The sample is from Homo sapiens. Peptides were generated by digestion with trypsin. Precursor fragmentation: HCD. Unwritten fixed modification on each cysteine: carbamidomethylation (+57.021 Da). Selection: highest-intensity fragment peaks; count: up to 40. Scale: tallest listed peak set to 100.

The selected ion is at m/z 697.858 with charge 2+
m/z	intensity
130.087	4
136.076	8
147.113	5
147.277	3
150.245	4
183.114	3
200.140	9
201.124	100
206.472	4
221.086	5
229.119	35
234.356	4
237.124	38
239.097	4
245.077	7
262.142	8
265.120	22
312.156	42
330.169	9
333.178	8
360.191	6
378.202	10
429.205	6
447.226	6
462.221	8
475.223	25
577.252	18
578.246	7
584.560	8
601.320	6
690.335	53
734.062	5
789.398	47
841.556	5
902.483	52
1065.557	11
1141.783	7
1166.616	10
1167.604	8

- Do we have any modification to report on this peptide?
  Yes. To be listed: deamidation on N1.

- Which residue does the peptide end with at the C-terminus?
  It is lysine (K).

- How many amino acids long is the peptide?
  Length: 12 residues.

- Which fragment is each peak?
  130.087 [y1-NH3+] | 136.076 [Y immonium] | 147.113 [y1+] | 201.124 [a2+] | 229.119 [b2+] | 237.124 [internal-TY-CO] | 245.077 [internal-DE] | 262.142 [y2+] | 265.120 [internal-TY] | 312.156 [b3-H2O+] | 330.169 [b3+] | 333.178 [y3+] | 360.191 [internal-ITY-H2O] | 378.202 [internal-ITY] | 462.221 [y4+] | 475.223 [b4-H2O+] | 577.252 [y5+] | 690.335 [y6+] | 789.398 [y7+] | 902.483 [y8+] | 1065.557 [y9+] | 1166.616 [y10+]

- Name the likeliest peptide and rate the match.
  N(deam)ITYLVLDEADK [very high]

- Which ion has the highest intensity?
  m/z 201.124 is identified as a2+, representing the first 2 residues (NI), charge 1+, minus CO.